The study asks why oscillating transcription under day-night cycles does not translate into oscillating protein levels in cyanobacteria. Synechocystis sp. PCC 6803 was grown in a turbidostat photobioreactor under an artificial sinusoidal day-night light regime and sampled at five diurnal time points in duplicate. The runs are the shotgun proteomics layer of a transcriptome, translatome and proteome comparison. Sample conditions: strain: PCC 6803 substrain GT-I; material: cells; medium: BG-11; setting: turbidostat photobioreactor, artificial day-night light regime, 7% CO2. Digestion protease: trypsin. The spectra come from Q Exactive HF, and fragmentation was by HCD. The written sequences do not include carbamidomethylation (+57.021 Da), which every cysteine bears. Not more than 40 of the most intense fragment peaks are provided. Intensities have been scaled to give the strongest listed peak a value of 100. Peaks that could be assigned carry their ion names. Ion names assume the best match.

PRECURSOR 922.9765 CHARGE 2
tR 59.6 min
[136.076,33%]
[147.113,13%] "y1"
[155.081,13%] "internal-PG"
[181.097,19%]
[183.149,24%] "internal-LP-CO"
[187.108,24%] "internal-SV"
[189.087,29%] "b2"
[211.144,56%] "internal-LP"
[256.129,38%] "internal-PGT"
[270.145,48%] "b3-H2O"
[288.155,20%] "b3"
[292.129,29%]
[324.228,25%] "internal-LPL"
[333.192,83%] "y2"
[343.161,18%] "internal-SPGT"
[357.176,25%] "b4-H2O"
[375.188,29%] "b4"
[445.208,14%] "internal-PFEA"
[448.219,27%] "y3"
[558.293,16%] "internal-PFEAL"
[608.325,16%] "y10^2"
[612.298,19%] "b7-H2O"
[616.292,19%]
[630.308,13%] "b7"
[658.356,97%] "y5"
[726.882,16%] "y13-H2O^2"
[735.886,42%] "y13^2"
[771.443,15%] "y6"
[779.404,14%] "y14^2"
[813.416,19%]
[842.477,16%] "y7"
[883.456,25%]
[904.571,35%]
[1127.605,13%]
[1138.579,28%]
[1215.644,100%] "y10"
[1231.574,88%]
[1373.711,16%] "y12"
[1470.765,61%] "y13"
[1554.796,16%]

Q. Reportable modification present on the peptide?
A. Affirmative: deamidation on N15.

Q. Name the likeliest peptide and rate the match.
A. TSVSPGTPFEALPLN[Deamidated]WK
Estimated probability: 99%

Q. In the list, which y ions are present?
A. y1, y2, y3, y5, y6, y7, y10, y12, y13 and y14.

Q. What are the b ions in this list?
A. b2, b3, b4 and b7.